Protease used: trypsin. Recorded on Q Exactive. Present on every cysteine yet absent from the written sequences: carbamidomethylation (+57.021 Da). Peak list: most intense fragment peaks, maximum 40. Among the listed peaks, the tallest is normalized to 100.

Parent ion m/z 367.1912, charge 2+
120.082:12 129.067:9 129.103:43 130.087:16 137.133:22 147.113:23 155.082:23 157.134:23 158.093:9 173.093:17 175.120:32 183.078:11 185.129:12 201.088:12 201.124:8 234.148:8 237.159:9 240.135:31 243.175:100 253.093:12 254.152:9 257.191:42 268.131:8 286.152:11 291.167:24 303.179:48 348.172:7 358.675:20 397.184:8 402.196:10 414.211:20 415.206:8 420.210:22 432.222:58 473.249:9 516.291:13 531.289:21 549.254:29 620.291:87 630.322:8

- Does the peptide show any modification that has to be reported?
  None.

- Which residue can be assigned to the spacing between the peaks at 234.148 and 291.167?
  The two peaks differ by 57.019; this matches glycine (G), residue mass 57.021.

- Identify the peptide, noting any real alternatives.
  IAEEGSK (confidence 99%)

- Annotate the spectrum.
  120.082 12 none
129.067 9 none
129.103 43 y1-H2O
130.087 16 y1-NH3
137.133 22 none
147.113 23 y1
155.082 23 none
157.134 23 a2
158.093 9 none
173.093 17 none
175.120 32 none
183.078 11 none
185.129 12 b2
201.088 12 none
201.124 8 none
234.148 8 y2
237.159 9 none
240.135 31 none
243.175 100 none
253.093 12 none
254.152 9 none
257.191 42 none
268.131 8 none
286.152 11 none
291.167 24 y3
303.179 48 none
348.172 7 none
358.675 20 parent-NH3 2+
397.184 8 none
402.196 10 y4-H2O
414.211 20 none
415.206 8 none
420.210 22 y4
432.222 58 none
473.249 9 none
516.291 13 none
531.289 21 none
549.254 29 y5
620.291 87 y6
630.322 8 none

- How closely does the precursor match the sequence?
  Referenced to the computed m/z of 367.1900, the error is +3.4 ppm.

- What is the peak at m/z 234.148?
  The annotation at m/z 234.148 is y2, which stands for the last 2 residues (SK), charge 1+.